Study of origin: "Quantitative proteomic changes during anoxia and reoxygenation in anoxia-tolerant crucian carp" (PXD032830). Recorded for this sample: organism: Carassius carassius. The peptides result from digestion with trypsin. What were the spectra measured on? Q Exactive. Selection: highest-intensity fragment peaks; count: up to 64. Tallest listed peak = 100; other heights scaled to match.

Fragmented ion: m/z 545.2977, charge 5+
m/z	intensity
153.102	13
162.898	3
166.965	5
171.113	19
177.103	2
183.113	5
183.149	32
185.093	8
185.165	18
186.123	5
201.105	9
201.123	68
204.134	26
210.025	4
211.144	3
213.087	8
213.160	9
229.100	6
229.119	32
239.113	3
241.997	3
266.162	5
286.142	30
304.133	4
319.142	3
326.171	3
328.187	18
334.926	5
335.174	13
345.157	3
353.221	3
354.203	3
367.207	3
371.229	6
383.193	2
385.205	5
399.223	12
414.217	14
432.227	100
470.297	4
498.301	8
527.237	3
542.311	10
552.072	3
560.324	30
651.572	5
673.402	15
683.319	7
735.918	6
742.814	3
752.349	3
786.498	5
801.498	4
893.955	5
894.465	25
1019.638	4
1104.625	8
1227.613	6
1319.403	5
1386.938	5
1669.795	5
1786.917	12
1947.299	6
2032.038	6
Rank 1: GLDIVLDPLGGSDTHKGFNLLKPMGK
How sure: 99%
Calculated mass: 2721.4524 Da | Precursor error: -0.1 ppm | Explained intensity: 81% | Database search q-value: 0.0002
Fragment ions: 204.134 is y2+; 335.174 is y3+; 432.227 is y4+; 560.324 is y5+; 673.402 is y6+; 786.498 is y7+; 1104.625 is y10+; 735.918 is y13++; 1786.917 is y17+; 893.955 is y17++; 171.113 is b2+; 286.142 is b3+; 399.223 is b4+; 498.301 is b5+; 186.123 is y2-H2O+; 414.217 is y4-H2O+; 153.102 is b2-H2O+; 2032.038 is b20-H2O+; 371.229 is a4+; 470.297 is a5+; 183.149 is int PL-CO; 185.093 is int DP-CO; 185.165 is int IV-CO; 201.105 is int PM-CO; 201.123 is int LD-CO; 211.144 is int PL; 213.087 is int DP; 213.160 is int IV; 229.100 is int PM; 229.119 is int LD; 239.113 is int TH; 266.162 is int HK; 319.142 is int GFN; 326.171 is int LDP; 328.187 is int DIV; 367.207 is int THK; 383.193 is int DPLG